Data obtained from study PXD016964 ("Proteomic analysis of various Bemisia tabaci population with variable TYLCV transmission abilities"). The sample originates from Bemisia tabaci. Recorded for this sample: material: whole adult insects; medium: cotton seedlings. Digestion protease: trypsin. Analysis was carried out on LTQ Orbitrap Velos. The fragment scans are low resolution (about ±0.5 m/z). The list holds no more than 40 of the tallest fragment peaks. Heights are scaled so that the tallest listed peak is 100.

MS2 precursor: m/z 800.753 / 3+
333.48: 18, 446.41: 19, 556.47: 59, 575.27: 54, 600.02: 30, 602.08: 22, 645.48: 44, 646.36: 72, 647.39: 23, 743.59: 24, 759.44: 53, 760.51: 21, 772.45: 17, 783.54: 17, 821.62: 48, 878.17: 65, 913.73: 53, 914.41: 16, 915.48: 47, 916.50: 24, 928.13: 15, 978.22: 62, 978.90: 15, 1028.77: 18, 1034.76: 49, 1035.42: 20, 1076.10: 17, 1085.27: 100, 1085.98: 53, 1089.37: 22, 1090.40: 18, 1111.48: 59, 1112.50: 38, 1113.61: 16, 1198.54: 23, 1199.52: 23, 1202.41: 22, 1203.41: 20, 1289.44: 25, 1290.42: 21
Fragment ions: 446.41 (y4); 575.27 (y5 +E); 646.36 (y6 +A); 759.44 (y7 +L); 915.48 (y9 +GV); 1111.48 (y11 +PV); 556.47 (y11++); 1198.54 (y12 +S); 600.02 (y12++); 1089.37 (b9); 1202.41 (b10 +I); 602.08 (b10++); 1289.44 (b11 +S); 645.48 (b11++); 743.59 (b13++ +PV); 821.62 (b15++ +GV); 878.17 (b16++ +L); 913.73 (b17++ +A); 978.22 (b18++ +E); 1034.76 (b19++ +L); 1085.27 (b20++ +T); 1076.10 (b20-H2O++); 647.39 (y6 13C); 760.51 (y7 13C); 916.50 (y9 13C); 1090.40 (b9 13C); 1112.50 (y11 13C); 1203.41 (b10 13C); 1290.42 (b11 13C)
Best match: VHGWSYLMDISPVGVLAELTGR (99%)
Modified residues: none
Molecular formula: C109H170N28O31S
Calculated monoisotopic mass: 2399.2308 Da
Share of listed intensity explained: 83%
Bond coverage: 10 of 21
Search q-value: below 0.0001
Protein: Pyruvate dehydrogenase E1 component subunit alpha (BEMITA_LOCUS9060, A0A7S5LJX1)
Neutral mass: 2399.237 Da